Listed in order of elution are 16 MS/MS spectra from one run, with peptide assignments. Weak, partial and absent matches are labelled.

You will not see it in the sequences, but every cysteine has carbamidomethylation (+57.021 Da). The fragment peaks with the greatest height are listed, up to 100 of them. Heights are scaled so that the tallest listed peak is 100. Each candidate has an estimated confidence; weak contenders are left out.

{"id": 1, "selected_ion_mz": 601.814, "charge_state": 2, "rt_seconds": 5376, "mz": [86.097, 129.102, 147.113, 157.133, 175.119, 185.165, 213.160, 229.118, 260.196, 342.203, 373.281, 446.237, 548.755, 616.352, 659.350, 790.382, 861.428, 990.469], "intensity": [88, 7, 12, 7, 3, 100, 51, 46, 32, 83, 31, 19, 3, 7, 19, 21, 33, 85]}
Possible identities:
1) IVEAMNVAAER 99%
Mods: none
Molecular formula: C50H87N15O17S
Source protein: Hydrolase, haloacid dehalogenase-like family (PP_1907, Q88LM3)
Position in protein: 23-33
Assigned peaks:
y1 +R	175.119
y4 +AAE	446.237
y6 +NV	659.350
y7 +M	790.382
y8 +A	861.428
y9 +E	990.469
b2 +IV	213.160
b3 +E	342.203
a2	185.165
internal-VE	229.118
imm(L/I)	86.097

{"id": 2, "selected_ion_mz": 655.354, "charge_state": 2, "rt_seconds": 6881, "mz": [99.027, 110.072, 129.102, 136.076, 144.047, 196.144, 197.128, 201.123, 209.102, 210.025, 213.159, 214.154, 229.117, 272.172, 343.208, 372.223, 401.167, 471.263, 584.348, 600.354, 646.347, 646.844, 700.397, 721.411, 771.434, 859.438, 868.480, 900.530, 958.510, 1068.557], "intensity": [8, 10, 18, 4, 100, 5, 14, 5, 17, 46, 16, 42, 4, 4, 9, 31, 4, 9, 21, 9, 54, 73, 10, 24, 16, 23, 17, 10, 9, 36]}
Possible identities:
1) QIAEFHLQAPR 99%
Mods: none
Molecular formula: C59H92N18O16
Source protein: Aminoglycoside phosphotransferase domain-containing protein (PP_4684, Q88DY4)
Position in protein: 135-145
Assigned peaks:
y2 +PR	272.172
y3 +A	343.208
y4 +Q	471.263
y5 +L	584.348
y6 +H	721.411
y7 +F	868.480
y9 +AE	1068.557
a2	214.154
parent-H2O^2	646.347
parent-NH3^2	646.844
imm(H)	110.072

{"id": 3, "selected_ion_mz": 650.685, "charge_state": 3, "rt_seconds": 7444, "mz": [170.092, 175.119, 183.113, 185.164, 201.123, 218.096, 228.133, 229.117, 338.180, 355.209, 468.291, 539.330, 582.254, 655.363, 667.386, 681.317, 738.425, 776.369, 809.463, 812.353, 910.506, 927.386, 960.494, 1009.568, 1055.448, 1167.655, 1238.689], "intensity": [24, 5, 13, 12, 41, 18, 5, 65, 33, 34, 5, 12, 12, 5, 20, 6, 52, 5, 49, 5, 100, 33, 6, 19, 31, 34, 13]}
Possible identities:
1) LDLNGQAAGTVTAAQALHAK 99%
Mods: none
Molecular formula: C83H140N26O28
Source protein: ProQ/FinO domain-containing protein (PP_2182, Q88KV7)
Position in protein: 115-134
Assigned peaks:
y3 +HAK	355.209
y4 +L	468.291
y5 +A	539.330
y6 +Q	667.386
y7 +A	738.425
y8 +A	809.463
y9 +T	910.506
y10 +V	1009.568
y12 +GT	1167.655
y13 +A	1238.689
y14^2 +A	655.363
b2 +LD	229.117
y3-NH3	338.180
a2	201.123
internal-LN	228.133

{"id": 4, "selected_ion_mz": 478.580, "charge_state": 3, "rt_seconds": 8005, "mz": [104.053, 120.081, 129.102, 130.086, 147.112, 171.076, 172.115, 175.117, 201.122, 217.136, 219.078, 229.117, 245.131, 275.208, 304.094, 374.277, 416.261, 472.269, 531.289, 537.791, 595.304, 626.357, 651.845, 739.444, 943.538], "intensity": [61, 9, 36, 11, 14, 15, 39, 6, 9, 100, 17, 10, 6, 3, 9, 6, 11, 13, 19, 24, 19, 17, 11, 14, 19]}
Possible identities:
1) MLDMGFIHDVKK 99%
Mods: none
Molecular formula: C64H104N16O17S2
Source protein: ATP-dependent RNA helicase RhlE (rhlE, Q88D48)
Position in protein: 165-176
Assigned peaks:
y1 +K	147.112
y2 +K	275.208
y3 +V	374.277
y5 +HD	626.357
y6 +I	739.444
y8 +GF	943.538
y8^2	472.269
y9^2 +M	537.791
y10^2 +D	595.304
y11^2 +L	651.845
b2 +ML	245.131
y1-H2O	129.102
y1-NH3	130.086
a2	217.136
internal-LD-CO	201.122
internal-LD	229.117
internal-DMG	304.094
imm(M)	104.053
imm(F)	120.081

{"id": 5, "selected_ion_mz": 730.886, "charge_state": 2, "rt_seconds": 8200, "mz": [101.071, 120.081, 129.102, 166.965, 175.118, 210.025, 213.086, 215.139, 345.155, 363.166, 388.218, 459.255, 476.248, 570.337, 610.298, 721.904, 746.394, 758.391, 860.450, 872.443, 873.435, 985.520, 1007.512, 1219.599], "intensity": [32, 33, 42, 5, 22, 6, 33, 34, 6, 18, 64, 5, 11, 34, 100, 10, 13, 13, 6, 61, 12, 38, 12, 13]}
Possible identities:
1) FSQLINGMPAGAVR 90%
Mods: none
Molecular formula: C64H105N19O18S
Source protein: Exopolyphosphatase (ppx, Q88CG5)
Position in protein: 71-84
Assigned peaks:
y1 +R	175.118
y6	570.337
y8 +GM	758.391
y9 +N	872.443
y10 +I	985.520
b3 +FSQ	363.166
b4 +L	476.248
b3-H2O	345.155
b8-H2O	873.435
imm(Q)	101.071
imm(F)	120.081
Another precursor seems to contribute: ELPDFNSSLAPSGK/2 at m/z 731.36, with y4 388.218, y5 459.255, y9 860.450, y10 1007.512

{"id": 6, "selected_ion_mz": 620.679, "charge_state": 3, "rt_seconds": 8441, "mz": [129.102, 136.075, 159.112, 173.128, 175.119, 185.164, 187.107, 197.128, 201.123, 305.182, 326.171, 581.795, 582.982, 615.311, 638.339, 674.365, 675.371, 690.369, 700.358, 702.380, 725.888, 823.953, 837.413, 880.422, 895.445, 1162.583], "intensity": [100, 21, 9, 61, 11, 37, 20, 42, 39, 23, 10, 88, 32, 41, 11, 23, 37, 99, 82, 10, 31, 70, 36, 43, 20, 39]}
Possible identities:
1) ITELKLPLDHPDEALR 90%
Mods: none
Molecular formula: C83H138N22O26
Source protein: FAD-dependent protein C-terminal domain-containing protein (PP_1134, Q88NS1)
Position in protein: 4-19
Assigned peaks:
y1 +R	175.119
y6	700.358
y7 +H	837.413
y10 +PLD	1162.583
y10^2	581.795
y11^2 +L	638.339
y12^2 +K	702.380
y15^3 +TEL	582.982
b2-H2O	197.128
b3-H2O	326.171

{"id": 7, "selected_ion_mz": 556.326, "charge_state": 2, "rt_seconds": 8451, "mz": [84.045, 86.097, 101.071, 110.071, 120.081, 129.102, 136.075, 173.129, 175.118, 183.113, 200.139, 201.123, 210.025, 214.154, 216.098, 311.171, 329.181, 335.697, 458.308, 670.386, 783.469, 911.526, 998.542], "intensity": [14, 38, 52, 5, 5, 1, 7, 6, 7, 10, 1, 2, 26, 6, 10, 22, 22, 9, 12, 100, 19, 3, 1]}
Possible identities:
1) LSQLPDVLAR 85%
2) LSQLPDVIAR 15%
The I/L forms fit the peaks equally well.
Mods: none
Molecular formula: C49H86N14O15
Source protein: (S)-2-haloacid dehalogenase (had, Q88CF0)
Position in protein: 220-229
Assigned peaks (best match):
y1 +R	175.118
y4 +VLA	458.308
y6 +PD	670.386
y6^2	335.697
y7 +L	783.469
y8 +Q	911.526
b2 +LS	201.123
b3 +Q	329.181
b2-H2O	183.113
b3-H2O	311.171
a2	173.129
internal-SQ	216.098
imm(Q-NH3)	84.045
imm(L/I)	86.097
imm(Q)	101.071

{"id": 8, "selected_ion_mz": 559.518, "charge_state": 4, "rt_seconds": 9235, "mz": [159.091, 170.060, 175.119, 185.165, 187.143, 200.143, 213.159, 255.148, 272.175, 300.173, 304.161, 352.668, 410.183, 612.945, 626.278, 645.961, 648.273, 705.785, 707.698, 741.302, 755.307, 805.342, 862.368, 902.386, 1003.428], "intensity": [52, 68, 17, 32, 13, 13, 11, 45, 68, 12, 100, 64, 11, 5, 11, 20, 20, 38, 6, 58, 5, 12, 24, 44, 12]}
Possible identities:
1) WLVLNKADMVMDDERDER 99%
Mods: none
Molecular formula: C94H151N27O32S2
Source protein: GTPase Obg (obg, Q88Q08)
Position in protein: 279-296
Assigned peaks:
y1 +R	175.119
y2 +E	304.161
y5^2 +ERD	352.668
y6^2 +D	410.183
y10^2	648.273
y11^2 +D	705.785
y12^2 +A	741.302
y13^2 +K	805.342
y14^2 +N	862.368
y15^3 +L	612.945
y16^3 +V	645.961
b2 +WL	300.173
a2	272.175
internal-LV-CO	185.165
internal-LV	213.159
imm(W)	159.091

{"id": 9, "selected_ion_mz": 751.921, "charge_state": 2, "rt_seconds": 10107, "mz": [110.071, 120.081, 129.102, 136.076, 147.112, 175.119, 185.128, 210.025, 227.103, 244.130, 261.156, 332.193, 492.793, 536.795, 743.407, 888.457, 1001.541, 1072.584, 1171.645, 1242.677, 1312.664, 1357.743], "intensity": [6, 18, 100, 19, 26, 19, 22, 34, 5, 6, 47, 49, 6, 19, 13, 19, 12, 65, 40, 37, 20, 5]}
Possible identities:
1) SLSRLEAMLAVANK 90%
Mods: none
Molecular formula: C64H115N19O20S
Source protein: ATP-dependent protease subunit HslV (hslV, Q88D28)
Position in protein: 88-101
Assigned peaks:
y1 +K	147.112
y2 +N	261.156
y3 +A	332.193
b8	888.457
b9 +L	1001.541
b10 +A	1072.584
b10^2	536.795
b11 +V	1171.645
b12 +A	1242.677
y1-H2O	129.102
y2-NH3	244.130
parent-NH3^2	743.407
internal-LA	185.128

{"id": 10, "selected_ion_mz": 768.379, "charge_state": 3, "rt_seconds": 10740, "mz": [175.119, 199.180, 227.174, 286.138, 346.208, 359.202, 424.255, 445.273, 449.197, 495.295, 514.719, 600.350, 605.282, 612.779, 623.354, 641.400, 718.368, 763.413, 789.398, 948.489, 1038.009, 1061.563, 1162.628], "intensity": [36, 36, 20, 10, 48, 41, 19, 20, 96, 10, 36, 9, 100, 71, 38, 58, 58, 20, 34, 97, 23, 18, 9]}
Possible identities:
1) MREHDIDMLTLGQYLQPSR 99%
Mods: none
Molecular formula: C98H159N29O31S2
Source protein: Lipoyl synthase (lipA, Q88DM5)
Position in protein: 268-286
Assigned peaks:
y1 +R	175.119
y3 +PS	359.202
y5 +LQ	600.350
y6 +Y	763.413
y8 +GQ	948.489
y9 +L	1061.563
y10 +T	1162.628
b7^2	449.197
b8^2 +M	514.719
b10-H2O^2	612.779

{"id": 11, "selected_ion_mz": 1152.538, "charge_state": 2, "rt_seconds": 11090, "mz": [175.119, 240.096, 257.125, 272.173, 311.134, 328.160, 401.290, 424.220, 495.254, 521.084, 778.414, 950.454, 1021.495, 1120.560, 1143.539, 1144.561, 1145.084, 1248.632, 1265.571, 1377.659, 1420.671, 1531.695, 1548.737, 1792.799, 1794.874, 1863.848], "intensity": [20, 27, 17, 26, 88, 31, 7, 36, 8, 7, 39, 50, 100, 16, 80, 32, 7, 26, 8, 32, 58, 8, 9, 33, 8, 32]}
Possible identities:
1) QQALADEQGDQVAGDFDDLIR 99%
Mods: none
Molecular formula: C96H150N28O38
Source protein: Colicin S4 and filamentous phage transport system (tolA, Q88NI6)
Position in protein: 265-285
Assigned peaks:
y1 +R	175.119
y3 +LI	401.290
y6 +FDD	778.414
y8 +GD	950.454
y9 +A	1021.495
y10 +V	1120.560
y11 +Q	1248.632
y13 +GD	1420.671
y14 +Q	1548.737
y16 +DE	1792.799
y17 +A	1863.848
b2 +QQ	257.125
b3 +A	328.160
y14-NH3	1531.695
b2-NH3	240.096
b3-NH3	311.134
b4-NH3	424.220
b5-NH3	495.254
b12-H2O	1265.571
parent-H2O^2	1143.539

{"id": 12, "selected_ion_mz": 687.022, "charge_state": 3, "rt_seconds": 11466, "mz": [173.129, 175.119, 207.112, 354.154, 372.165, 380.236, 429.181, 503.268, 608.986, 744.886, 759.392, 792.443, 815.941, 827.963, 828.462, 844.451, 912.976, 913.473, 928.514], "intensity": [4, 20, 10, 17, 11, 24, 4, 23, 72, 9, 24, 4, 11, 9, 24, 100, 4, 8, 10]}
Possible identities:
1) SFHGLALNVDMDLAPFRR 90%
Mods: none
Molecular formula: C92H143N27O25S
Source protein: Octanoyltransferase (lipB, Q88DM4)
Position in protein: 148-165
Assigned peaks:
y1 +R	175.119
y6^2	380.236
y8^2 +MD	503.268
y13^2	759.392
y14^2 +L	815.941
y15^2 +G	844.451
y16^2 +H	912.976
y16^3	608.986
b3 +SFH	372.165
b4 +G	429.181
b3-H2O	354.154
a2	207.112
y16^2 isotope	913.473

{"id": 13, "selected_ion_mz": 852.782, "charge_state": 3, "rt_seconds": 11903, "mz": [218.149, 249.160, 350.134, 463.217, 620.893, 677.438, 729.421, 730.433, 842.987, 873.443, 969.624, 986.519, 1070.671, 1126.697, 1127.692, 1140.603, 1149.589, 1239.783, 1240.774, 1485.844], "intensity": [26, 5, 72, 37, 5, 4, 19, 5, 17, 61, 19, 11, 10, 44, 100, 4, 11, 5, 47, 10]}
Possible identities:
1) VLEPGMALTVEPGIYIGADNQAVAK 60%
Assigned peaks:
y2 +AK	218.149
y9	873.443
y10 +I	986.519
y11 +Y	1149.589
b11	1140.603

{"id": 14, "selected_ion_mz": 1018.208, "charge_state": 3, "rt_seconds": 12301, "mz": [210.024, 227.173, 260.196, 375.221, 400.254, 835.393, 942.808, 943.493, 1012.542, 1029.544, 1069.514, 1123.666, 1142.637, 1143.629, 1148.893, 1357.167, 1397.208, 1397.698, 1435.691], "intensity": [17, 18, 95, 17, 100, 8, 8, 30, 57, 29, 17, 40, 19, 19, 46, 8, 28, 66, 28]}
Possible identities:
1) LLIGEHTKEMLECDLKIEQQGLVDLK 90%
Mods: only the fixed ones
Molecular formula: C133H226N34O43S2
Source protein: Bacterioferritin (bfr-II, Q88NX1)
Position in protein: 77-102
Assigned peaks:
y2 +LK	260.196
y3 +D	375.221
y9	1029.544
y10 +I	1142.637
y23^2	1357.167
y24^3 +I	942.808
b2 +LL	227.173
b14^2	835.393
b17^2 +LKI	1012.542
b24^2	1397.208
b24^2 isotope	1397.698

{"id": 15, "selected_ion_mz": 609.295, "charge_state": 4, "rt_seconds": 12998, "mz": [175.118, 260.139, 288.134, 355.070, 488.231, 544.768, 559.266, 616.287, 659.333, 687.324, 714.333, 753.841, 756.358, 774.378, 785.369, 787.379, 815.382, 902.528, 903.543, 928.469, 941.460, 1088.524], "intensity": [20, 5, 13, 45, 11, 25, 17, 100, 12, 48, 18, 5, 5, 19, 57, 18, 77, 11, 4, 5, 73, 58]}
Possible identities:
1) RMEAAGAQLMTWFGVACELHR 99%
Mods: only the fixed ones
Molecular formula: C105H164N32O29S3
Source protein: Hydrolase (ycaC-I, Q88PY7)
Position in protein: 154-174
Assigned peaks:
y1 +R	175.118
y5	714.333
y6 +A	785.369
y8 +GV	941.460
y9 +F	1088.524
y9^2	544.768
b4	488.231
b5 +A	559.266
b6 +G	616.287
b7 +A	687.324
b8 +Q	815.382
b9 +L	928.469
a7	659.333
internal-TW-CO	260.139
internal-TW	288.134

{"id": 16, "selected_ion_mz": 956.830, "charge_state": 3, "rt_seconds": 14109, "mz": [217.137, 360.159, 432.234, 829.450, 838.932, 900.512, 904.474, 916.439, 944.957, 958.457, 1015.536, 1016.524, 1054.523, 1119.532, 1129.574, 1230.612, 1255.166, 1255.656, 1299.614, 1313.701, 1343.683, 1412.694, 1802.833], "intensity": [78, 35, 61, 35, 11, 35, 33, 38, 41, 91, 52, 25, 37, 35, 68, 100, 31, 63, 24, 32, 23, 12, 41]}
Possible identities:
1) MIDPDGFRPNVGIILTNDAGQVLWAR 90%
Mods: none
Molecular formula: C128H202N36O37S
Source protein: RNA pyrophosphohydrolase (rppH, Q88CN4)
Position in protein: 1-26
Assigned peaks:
y3 +WAR	432.234
y8	900.512
y9 +D	1015.536
y10 +N	1129.574
y11 +T	1230.612
y12 +L	1343.683
y23^2	1255.166
b3 +MID	360.159
b12	1299.614
b13 +I	1412.694
a2	217.137

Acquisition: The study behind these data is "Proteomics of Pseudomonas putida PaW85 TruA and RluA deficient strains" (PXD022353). The biological material was derived from Pseudomonas putida KT2440. Conditions of this sample: strain: PaW85 (KT2440 isogenic); material: whole cells; genotype: truA deletion; medium: M9 glucose + casamino acids; time: mid-log phase. The protease here was trypsin. Tandem mass spectra were obtained on LTQ Orbitrap XL.